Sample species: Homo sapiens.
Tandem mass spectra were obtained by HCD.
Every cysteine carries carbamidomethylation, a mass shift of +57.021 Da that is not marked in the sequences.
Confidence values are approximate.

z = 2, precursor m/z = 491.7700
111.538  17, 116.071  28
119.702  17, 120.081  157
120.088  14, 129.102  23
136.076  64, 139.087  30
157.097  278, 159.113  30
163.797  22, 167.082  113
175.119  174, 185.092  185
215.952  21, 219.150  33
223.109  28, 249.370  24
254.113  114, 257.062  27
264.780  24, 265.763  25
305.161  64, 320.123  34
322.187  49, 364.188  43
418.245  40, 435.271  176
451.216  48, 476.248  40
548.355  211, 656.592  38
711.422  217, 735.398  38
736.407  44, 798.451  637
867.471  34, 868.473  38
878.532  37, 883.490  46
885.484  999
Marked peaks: 120.081 immonium F, 136.076 immonium Y, 157.097 a2, 167.082 b2-H2O, 175.119 y1, 185.092 b2, 254.113 b3-H2O, 305.161 y2-NH3, 322.187 y2, 364.188 int SYL, 418.245 y3-NH3, 435.271 y3, 451.216 int SSYL, 548.355 y4, 711.422 y5, 798.451 y6, 867.471 y7-H2O, 868.473 y7-H2O 13C, 885.484 y7
ID: PSSYLIFR (highly likely)
Formula: C47H71N11O12; Precursor mass error: -3.0 ppm; Explained intensity: 85%; From protein: Oxysterol-binding protein-related protein 5 (OSBPL5, Q9H0X9); Protein's organism: Homo sapiens; Residues the ladder does not order: none